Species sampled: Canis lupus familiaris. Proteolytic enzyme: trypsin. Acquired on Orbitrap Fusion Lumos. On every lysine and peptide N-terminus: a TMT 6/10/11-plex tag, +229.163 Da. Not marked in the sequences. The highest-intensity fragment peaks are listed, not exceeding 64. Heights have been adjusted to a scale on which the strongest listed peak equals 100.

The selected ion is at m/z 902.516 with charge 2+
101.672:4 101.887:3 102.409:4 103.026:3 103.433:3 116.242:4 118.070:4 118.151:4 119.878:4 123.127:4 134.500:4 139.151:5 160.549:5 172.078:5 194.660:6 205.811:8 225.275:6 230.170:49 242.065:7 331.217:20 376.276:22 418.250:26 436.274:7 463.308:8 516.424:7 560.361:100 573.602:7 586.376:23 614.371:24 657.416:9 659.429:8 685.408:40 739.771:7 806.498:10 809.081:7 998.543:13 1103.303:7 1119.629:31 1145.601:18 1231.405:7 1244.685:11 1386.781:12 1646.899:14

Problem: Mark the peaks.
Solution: y1 376.276; y2 463.308; y3 560.361; y4 659.429; y5 806.498; y8 1119.629; y11 1386.781; b1 331.217; b2 418.250; b4 614.371; b5 685.408; b8 998.543; b9 1145.601; a4 586.376; a5 657.416; cleaved tag 230.170

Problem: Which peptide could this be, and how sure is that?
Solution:
- TSPVAPSEFVPSK (confident)